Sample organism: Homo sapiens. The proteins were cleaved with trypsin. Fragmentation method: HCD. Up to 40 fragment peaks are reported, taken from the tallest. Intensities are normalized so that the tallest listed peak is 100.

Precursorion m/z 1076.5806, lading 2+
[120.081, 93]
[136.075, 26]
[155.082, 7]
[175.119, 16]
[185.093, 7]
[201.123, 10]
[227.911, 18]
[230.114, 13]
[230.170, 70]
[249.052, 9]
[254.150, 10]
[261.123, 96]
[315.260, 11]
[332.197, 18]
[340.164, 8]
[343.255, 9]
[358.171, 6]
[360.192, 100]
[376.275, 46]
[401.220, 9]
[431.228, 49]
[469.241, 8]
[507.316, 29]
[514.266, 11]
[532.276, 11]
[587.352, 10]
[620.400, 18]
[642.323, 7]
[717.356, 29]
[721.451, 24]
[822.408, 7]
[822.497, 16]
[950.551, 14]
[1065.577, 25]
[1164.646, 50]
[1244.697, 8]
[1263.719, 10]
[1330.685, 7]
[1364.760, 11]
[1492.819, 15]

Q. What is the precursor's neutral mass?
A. Using (m/z − 1.00728) × 2, the mass is 2151.147 Da.

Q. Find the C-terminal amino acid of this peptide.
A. K = lysine.

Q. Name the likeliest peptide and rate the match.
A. (+42.01)-AFVATQGATVVDQTTLMK(+229.16)
P(correct): 99%

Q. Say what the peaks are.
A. 120.081 -> F immonium; 201.123 -> TV internal; 230.114 -> TQ internal; 230.170 -> intact tag; 261.123 -> b2; 332.197 -> a3; 358.171 -> ATQG internal; 360.192 -> b3; 376.275 -> y1; 431.228 -> b4; 507.316 -> y2; 514.266 -> b5-H2O; 532.276 -> b5; 620.400 -> y3; 642.323 -> b6-H2O; 717.356 -> b7; 721.451 -> y4; 822.497 -> y5; 950.551 -> y6; 1065.577 -> y7; 1164.646 -> y8; 1263.719 -> y9; 1364.760 -> y10; 1492.819 -> y12

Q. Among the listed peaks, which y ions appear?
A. y1, y2, y3, y4, y5, y6, y7, y8, y9, y10 and y12.

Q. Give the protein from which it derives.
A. Transformation/transcription domain-associated protein (TRRAP, Q9Y4A5), residues 2 to 19.